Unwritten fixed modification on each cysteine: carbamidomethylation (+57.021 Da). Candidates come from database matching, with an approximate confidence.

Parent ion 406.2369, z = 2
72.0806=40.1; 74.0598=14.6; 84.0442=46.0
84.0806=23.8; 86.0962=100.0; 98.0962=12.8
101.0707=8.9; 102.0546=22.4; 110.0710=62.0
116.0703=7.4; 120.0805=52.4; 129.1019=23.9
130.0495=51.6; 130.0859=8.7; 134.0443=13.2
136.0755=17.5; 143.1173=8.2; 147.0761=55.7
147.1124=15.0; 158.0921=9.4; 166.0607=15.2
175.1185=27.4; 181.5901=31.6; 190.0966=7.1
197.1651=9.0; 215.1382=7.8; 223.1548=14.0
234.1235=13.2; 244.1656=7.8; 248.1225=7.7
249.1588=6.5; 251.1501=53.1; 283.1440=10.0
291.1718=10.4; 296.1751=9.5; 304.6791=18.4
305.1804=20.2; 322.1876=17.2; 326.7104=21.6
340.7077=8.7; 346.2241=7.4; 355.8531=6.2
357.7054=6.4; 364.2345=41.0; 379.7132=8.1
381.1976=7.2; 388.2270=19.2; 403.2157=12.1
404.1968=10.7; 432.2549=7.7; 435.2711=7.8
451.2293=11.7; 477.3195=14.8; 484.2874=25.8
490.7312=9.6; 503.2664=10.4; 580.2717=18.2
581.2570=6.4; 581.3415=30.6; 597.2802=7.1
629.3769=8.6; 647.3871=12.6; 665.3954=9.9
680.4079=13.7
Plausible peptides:
1) IHLISTQ (confidence 95%)
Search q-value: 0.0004; Protein: Fibrinogen gamma chain (FGG, P02679); Residues: 259-265; Residues whose order the peaks leave open: I1-H2
Interpreted peaks:
74.0598: immonium T
84.0442: immonium Q-NH3
86.0962: immonium L/I
101.0707: immonium Q
110.0710: immonium H
130.0495: y1-NH3
147.0761: y1
223.1548: a2
248.1225: y2
251.1501: b2
346.2241: b3-H2O
364.2345: b3
477.3195: b4
647.3871: b6-H2O
665.3954: b6

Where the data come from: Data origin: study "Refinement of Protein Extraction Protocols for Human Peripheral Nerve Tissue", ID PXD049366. The biological material was derived from Homo sapiens. The sample: material: sural nerve tissue, fresh frozen; extract: RIPA buffer, Bullet Blender. Proteolysis was carried out with trypsin. The instrument in this experiment was Orbitrap Eclipse; ions were fragmented by HCD.